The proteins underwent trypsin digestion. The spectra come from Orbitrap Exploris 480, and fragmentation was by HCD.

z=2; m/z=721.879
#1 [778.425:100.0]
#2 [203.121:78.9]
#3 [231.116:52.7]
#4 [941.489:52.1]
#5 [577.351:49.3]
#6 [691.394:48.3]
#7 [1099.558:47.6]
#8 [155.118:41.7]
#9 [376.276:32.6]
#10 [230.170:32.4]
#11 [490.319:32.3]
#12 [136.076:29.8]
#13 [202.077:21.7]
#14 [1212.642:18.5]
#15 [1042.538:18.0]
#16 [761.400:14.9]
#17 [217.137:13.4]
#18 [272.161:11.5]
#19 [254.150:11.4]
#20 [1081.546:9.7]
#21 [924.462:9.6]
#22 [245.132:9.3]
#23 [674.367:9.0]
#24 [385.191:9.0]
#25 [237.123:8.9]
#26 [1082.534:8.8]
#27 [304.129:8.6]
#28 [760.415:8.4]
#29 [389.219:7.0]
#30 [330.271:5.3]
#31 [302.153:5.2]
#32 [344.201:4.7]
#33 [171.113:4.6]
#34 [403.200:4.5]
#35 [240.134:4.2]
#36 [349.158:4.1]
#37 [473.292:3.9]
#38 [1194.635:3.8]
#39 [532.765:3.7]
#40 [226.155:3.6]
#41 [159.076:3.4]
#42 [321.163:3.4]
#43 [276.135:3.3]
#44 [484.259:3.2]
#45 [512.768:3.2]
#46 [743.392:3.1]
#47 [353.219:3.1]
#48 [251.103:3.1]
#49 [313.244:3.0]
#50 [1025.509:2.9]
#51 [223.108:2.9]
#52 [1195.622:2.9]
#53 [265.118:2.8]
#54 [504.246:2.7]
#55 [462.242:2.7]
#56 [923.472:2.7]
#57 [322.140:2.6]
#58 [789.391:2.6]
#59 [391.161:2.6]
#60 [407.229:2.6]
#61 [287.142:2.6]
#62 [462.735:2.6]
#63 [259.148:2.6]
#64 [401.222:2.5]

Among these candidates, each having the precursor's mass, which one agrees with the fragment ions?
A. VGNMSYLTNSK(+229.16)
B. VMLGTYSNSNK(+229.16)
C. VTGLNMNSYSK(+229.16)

B, i.e. VMLGTYSNSNK(+229.16).

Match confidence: confident, 99%
Ion assignments:
  136.076 Imm-Y
  159.076 int. GT
  171.113 int. LG
  203.121 a2
  217.137 int. ML-CO
  223.108 int. YS-CO
  230.170 whole tag
  231.116 b2
  237.123 int. TY-CO
  245.132 int. ML
  251.103 int. YS
  254.150 int. LGT-H2O
  265.118 int. TY
  272.161 int. LGT
  302.153 int. MLG
  304.129 int. GTY-H2O
  322.140 int. GTY
  344.201 b3
  376.276 y1
  401.222 b4
  403.200 int. MLGT
  462.242 y6-H2O(2+)
  462.735 y6-NH3(2+)
  473.292 y2-NH3
  484.259 b5-H2O
  490.319 y2
  512.768 y7-H2O(2+)
  577.351 y3
  674.367 y4-NH3
  691.394 y4
  760.415 y5-H2O
  761.400 y5-NH3
  778.425 y5
  923.472 y6-H2O
  924.462 y6-NH3
  941.489 y6
  1025.509 y7-NH3
  1042.538 y7
  1081.546 y8-H2O
  1082.534 y8-NH3
  1099.558 y8
  1194.635 y9-H2O
  1195.622 y9-NH3
  1212.642 y9